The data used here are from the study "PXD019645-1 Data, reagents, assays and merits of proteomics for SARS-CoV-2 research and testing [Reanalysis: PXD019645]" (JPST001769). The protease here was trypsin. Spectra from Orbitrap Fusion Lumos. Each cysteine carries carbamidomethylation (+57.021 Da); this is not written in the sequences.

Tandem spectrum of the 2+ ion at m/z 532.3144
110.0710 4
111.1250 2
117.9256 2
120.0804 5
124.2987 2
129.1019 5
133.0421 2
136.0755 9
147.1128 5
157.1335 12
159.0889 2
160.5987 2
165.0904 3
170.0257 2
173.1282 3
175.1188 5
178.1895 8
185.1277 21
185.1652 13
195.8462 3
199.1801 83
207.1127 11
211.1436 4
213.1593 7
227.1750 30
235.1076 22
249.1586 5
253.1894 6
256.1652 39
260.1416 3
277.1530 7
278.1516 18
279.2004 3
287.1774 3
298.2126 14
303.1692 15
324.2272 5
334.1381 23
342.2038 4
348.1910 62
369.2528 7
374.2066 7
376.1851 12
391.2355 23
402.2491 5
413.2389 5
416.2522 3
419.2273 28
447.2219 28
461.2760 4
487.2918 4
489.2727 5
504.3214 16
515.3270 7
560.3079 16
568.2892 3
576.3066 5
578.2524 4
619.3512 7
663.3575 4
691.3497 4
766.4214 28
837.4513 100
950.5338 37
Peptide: ILAFDLLMK - 99%
Modified residues: none | Molecular formula: C51H86N10O12S | Explained intensity: 64% | Backbone bonds with an ion: 8 of 8 | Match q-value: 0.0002 | Measured neutral mass: 1062.614 Da
Peaks accounted for: y7 837.45, a2 199.18, y8 950.53, b2 227.18, int LAFD 447.22, y6 766.42, y7^2+ 419.23, y3 391.24, int AFD 334.14, int LA 185.13, y2 278.15, y4 504.32, b5 560.31, b3 298.21, int LA-28 157.13, int FDL 376.19, y5 619.35, y3-17 374.21, int FDLL 489.27, y1-18 129.10, y1 147.11, imm(F) 120.08, y4-17 487.29, int DLL 342.20, y2-18 260.14